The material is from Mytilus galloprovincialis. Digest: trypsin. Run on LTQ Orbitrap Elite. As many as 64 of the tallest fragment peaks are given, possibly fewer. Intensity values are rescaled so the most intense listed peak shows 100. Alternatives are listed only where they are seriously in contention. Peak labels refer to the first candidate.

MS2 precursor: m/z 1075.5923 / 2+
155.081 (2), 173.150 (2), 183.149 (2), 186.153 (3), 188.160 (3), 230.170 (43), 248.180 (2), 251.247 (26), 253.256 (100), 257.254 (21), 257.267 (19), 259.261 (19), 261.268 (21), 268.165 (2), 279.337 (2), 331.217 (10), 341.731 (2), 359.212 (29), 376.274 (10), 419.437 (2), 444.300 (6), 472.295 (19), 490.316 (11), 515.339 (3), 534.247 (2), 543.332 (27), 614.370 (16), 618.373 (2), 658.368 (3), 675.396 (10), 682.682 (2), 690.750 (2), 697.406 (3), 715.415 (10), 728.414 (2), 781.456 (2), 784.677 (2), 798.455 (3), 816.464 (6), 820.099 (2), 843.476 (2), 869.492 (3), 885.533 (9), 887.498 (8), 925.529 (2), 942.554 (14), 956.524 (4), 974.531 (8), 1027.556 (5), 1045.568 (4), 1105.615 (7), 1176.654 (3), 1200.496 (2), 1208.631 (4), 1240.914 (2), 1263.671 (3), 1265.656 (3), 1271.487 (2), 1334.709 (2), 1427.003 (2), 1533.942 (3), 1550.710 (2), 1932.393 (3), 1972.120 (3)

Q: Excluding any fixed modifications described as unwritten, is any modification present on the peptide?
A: Yes: a TMT 6/10/11-plex tag on the N-terminus and a TMT 6/10/11-plex tag on K17.

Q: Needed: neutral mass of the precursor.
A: 2149.170 Da, the result of (m/z minus 1.00728) times 2.

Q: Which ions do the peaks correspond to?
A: 155.08 (internal-GP); 230.17 (whole tag); 268.17 (internal-GPL); 331.22 (a1); 359.21 (b1); 376.27 (y1); 444.30 (a2); 472.30 (b2); 490.32 (y2); 515.34 (a3); 543.33 (b3); 614.37 (b4); 618.37 (y3); 658.37 (y4-NH3); 675.40 (y4); 697.41 (b5-H2O); 715.42 (b5); 798.46 (b6-H2O); 816.46 (b6); 869.49 (b7-H2O); 885.53 (y6); 887.50 (b7); 925.53 (y7-NH3); 942.55 (y7); 956.52 (b8-H2O); 974.53 (b8); 1027.56 (b9-H2O); 1045.57 (b9); 1105.62 (y8); 1176.65 (y9); 1208.63 (b10); 1265.66 (b11); 1334.71 (y11)

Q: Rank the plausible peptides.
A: (tmt)-ELAATTASAYGPLGQNK(tmt) - 99%